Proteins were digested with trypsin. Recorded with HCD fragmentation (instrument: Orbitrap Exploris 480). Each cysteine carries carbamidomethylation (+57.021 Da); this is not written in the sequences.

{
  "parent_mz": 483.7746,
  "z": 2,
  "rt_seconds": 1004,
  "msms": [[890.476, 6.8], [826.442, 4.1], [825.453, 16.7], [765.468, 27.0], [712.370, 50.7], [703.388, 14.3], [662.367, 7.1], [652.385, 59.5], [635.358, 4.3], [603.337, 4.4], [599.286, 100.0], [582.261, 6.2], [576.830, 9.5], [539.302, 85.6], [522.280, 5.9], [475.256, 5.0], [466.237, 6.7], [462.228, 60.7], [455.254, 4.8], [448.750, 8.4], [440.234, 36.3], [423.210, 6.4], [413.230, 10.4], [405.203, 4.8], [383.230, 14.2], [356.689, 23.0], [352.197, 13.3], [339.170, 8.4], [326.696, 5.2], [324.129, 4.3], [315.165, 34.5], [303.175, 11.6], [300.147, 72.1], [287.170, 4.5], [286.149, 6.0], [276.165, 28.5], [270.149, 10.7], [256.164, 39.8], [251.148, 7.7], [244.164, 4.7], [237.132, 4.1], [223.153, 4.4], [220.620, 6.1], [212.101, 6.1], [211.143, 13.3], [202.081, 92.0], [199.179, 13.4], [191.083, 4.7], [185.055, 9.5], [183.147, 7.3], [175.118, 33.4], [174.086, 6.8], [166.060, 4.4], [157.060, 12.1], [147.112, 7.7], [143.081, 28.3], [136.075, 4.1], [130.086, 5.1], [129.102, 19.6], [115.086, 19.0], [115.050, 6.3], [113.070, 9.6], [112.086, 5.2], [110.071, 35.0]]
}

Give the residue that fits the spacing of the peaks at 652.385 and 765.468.
The peaks are 113.083 apart, matching leucine or isoleucine (L/I) with residue mass 113.084.

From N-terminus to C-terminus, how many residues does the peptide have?
It contains 8 residues.

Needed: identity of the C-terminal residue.
The residue is arginine (R).

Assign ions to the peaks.
175.118 y1
303.175 y2
440.234 y3
539.302 y4
652.385 y5
326.696 y5^2+
765.468 y6
202.081 b2
315.165 b3
286.149 y2-NH3
423.210 y3-NH3
522.280 y4-NH3
635.358 y5-NH3
185.055 b2-NH3
174.086 a2
287.170 a3
110.071 Imm-H
112.086 Imm-R-NH3

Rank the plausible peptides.
SNLIVHQR
Match confidence: 0.90
Other candidates: SNLLVHQR (confidence 0.10)
Likely interfering peptide: AALLHGETR, 2+, precursor 484.27. Ions: b2 143.081, b3 256.164, y2 276.165, y4 462.228, y5 599.286, y6 712.370, y7 825.453